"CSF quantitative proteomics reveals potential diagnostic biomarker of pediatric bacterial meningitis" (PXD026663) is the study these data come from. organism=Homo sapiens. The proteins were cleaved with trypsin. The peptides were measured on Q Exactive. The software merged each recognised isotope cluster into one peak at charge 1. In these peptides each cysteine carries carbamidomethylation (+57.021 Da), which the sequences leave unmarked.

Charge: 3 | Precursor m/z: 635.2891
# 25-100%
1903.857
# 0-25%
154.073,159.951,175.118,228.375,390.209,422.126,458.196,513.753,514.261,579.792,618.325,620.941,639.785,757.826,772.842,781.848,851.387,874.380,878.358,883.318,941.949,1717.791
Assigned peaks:
y1	175.118
y3	390.209
y8²⁺	513.753
y13	1717.791
b4	458.196
b7	878.358
b12²⁺	757.826
y12-NH3²⁺	772.842
parent	1903.857
Proposed peptide: ADRDQYELLCLDNTR plus a sodium ion in place of a proton (+21.982 Da), site not determined (possible, 40%); or none of these (possible, 60%)
Neutral mass: 1902.845 Da